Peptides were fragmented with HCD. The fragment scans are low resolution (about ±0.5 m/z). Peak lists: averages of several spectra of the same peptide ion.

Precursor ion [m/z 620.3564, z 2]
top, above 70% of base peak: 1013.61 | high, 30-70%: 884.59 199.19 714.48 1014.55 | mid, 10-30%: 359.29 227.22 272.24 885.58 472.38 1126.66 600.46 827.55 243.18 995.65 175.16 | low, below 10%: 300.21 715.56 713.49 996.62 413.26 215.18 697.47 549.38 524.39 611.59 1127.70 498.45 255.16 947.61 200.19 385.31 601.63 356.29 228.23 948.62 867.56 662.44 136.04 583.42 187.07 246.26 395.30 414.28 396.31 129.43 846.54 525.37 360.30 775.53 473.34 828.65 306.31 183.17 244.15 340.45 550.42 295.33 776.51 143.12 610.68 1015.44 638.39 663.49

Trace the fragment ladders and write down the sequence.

Precursor at m/z 620.3564 and 2+, hence neutral mass 1238.698 Da.

y series (read from the C-terminus; start 19.018, water plus a proton):
y1 175.16: +156.14 = R
y2 272.24: +97.08 = P
y3 359.29: +87.05 = S
y4 472.38: +113.09 = L/I
y5 600.46: +128.08 = K/Q
y6 714.48: +114.02 = N
y7 827.55: +113.07 = L/I
y8 884.59: +57.04 = G
y9 1013.61: +129.02 = E
y10 1126.66: +113.05 = L/I
Beyond the last y ion, up to the whole peptide (MH+): 113.05 = L/I

Stepping through the b ions from the N-terminus, beginning from a proton (1.007):
b2 227.22: +226.21 = a gap that fits E + P, or L/I + L/I (order open)
b3 356.29: +129.07 = E
b4 413.26: +56.97 = G

Peptide match ILEGLNQLSPR; calc. mass 1238.698 Da. Note that the steps do not separate L from I or K from Q.

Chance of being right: 99%
What each peak is:
  175.16 y1
  199.19 a2
  227.22 b2
  255.16 y2-NH3
  272.24 y2
  356.29 b3
  359.29 y3
  360.30 y3 iso1
  385.31 a4
  395.30 b4-H2O
  413.26 b4
  472.38 y4
  473.34 y4 iso1
  583.42 y5-NH3
  600.46 y5
  601.63 y5 iso1
  611.59 parent-H2O 2+
  697.47 y6-NH3
  714.48 y6
  715.56 y6 iso1
  827.55 y7
  828.65 y7 iso1
  867.56 y8-NH3
  884.59 y8
  885.58 y8 iso1
  995.65 y9-H2O
  1013.61 y9
  1014.55 y9 iso1
  1126.66 y10
  1127.70 y10 iso1